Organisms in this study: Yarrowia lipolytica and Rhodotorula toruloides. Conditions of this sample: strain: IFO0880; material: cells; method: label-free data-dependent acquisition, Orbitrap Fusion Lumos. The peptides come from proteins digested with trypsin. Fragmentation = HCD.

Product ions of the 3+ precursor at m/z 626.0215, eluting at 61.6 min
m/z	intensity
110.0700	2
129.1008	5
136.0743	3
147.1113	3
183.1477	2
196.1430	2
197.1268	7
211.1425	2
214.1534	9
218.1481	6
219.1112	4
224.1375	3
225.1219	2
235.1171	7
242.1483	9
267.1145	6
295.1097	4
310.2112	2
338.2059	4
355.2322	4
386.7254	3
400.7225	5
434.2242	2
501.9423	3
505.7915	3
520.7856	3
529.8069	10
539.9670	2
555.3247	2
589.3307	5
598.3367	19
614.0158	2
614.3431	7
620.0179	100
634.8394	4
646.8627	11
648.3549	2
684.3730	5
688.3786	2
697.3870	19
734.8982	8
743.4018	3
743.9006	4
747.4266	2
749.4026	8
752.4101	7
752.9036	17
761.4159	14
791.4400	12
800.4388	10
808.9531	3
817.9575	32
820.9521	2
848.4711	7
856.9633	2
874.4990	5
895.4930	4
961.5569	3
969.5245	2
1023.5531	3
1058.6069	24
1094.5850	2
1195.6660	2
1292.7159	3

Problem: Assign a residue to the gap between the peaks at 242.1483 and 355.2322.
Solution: It works out to 113.0839, which fits leucine or isoleucine (L/I) (residue mass 113.0841).

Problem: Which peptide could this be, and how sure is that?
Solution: QLLQTPHPLVTTLSEAK (0.99)

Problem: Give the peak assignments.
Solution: {"imm. H": 110.0700, "y1-18": 129.1008, "y1": 147.1113, "internal PL-28": 183.1477, "internal PL": 211.1425, "a2": 214.1534, "y2": 218.1481, "b2-18": 224.1375, "b2-17": 225.1219, "internal PH": 235.1171, "b2": 242.1483, "internal PLV": 310.2112, "b3-17": 338.2059, "b3": 355.2322, "b7-18^2": 400.7225, "y4": 434.2242, "b9-18^2": 505.7915, "y10^2": 529.8069, "b10-18^2": 555.3247, "y11-18^2": 589.3307, "y11^2": 598.3367, "parent-18^3": 620.0179, "y12^2": 646.8627, "y6": 648.3549, "y13-18^2": 688.3786, "y13^2": 697.3870, "y7": 749.4026, "y14-18^2": 752.4101, "y14-17^2": 752.9036, "y14^2": 761.4159, "b7-18": 800.4388, "y15-18^2": 808.9531, "y15^2": 817.9575, "b15-18^2": 820.9521, "y8": 848.4711, "b16-17^2": 856.9633, "y16^2": 874.4990, "y9": 961.5569, "y10": 1058.6069, "y11": 1195.6660, "y12": 1292.7159}

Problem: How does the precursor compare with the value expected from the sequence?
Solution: -2.1 ppm, based on a calculated m/z of 626.0228.